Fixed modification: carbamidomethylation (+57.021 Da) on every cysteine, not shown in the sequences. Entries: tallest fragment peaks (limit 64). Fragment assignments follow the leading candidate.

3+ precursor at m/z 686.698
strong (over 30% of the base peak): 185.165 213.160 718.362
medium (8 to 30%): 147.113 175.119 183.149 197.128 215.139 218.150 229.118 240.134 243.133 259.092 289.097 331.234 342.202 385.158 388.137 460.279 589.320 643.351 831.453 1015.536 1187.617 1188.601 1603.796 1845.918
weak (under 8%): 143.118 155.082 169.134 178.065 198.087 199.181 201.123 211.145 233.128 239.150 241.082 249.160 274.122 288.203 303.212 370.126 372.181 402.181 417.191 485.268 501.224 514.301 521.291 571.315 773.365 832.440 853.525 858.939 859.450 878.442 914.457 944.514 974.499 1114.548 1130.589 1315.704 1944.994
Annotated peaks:
  147.113 y1+
  218.150 y2+
  331.234 y3+
  460.279 y4+
  589.320 y5+
  718.362 y6+
  831.453 y7+
  944.514 y8+
  1130.589 y10+
  1187.617 y11+
  1315.704 y12+
  1603.796 y14+
  858.939 y15++
  1845.918 y16+
  1944.994 y17+
  213.160 b2+
  342.202 b3+
  1114.548 b10+
  201.123 y2-NH3+
  571.315 y5-H2O+
  914.457 y16-H2O++
  185.165 a2+
  215.139 int. EI-CO
  229.118 int. VE
  241.082 int. EE-H2O
  243.133 int. EI
  259.092 int. EE
  274.122 int. IC
  289.097 int. CQ
  370.126 int. EEE-H2O
  388.137 int. EEE
  402.181 int. ICQ
  417.191 int. CQK
Potential peptides:
1) IVEICQKGDALIEEELAK 99%
PTMs: only the fixed ones | Monoisotopic mass: 2057.0715 Da | Bond coverage: 15 of 17 | Observed mass: 2057.072 Da | Residues whose order the peaks leave open: C5-Q6, D9-A10

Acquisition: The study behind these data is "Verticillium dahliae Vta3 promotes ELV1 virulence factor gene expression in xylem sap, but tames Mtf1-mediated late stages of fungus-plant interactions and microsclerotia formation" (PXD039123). The sample derives from Verticillium dahliae JR2. The study examines how the transcription factor Vta3 of the tomato wilt fungus Verticillium dahliae controls virulence genes and the regulator Mtf1. For proteomics, GFP-Trap pull-downs from the wild type, a free-GFP strain and a Vta3-GFP strain tested whether Mtf1 co-purifies with Vta3. Mycelium grown 5 days in potato dextrose medium; protein extraction, GFP-Trap agarose pull-down, chloroform-methanol extraction, trypsin digest with RapiGest, StageTip cleanup; nanoLC-MS/MS on Q Exactive HF (HCD), MaxQuant/Perseus label-free analysis. The sample: strain: JR2; material: mycelium; medium: potato dextrose medium; time: 5 days growth; extract: GFP-Trap pull-down eluate. The protease used was trypsin. Recorded on Q Exactive HF. Note that fragments of known charge are reported as if singly charged.